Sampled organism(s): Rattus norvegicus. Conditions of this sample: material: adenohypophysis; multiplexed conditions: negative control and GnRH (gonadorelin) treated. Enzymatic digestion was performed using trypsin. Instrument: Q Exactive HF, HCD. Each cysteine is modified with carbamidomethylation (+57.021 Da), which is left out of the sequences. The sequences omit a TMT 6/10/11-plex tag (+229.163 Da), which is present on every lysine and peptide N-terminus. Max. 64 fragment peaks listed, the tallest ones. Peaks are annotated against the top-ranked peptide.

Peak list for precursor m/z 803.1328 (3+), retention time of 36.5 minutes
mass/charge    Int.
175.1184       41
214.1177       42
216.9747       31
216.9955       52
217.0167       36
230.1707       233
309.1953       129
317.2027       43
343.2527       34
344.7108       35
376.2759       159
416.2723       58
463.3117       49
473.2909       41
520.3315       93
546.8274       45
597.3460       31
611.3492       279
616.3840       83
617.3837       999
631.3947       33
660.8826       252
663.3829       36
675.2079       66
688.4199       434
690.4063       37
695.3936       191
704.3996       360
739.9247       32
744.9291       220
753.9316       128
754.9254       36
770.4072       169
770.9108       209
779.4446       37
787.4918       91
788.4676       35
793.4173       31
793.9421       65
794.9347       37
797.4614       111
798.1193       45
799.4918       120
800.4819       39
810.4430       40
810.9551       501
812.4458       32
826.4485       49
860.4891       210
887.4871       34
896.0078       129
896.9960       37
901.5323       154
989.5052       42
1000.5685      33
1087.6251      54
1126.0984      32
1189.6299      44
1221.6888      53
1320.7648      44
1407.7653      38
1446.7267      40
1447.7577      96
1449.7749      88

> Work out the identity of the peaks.
internal VN (214.12), whole tag (230.17), y4++ (309.20), y5++ (344.71), y1+ (376.28), y2+ (463.31), b4++ (473.29), y3+ (520.33), b5++ (546.83), b6++ (611.35), y4+ (617.38), b7++ (660.88), y5+ (688.42), b8-H2O++ (695.39), b8++ (704.40), b9-H2O++ (744.93), b9++ (753.93), y6+ (787.49), precursor-NH3+++ (797.46), b10++ (810.96), b11++ (860.49), b12-NH3++ (887.49), b12++ (896.01), y7+ (901.53), y9+ (1087.63), b6+ (1221.69), b7+ (1320.76)

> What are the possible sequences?
KTEQFEVSVNVAPGSK
Estimated confidence: confident
Runners-up: -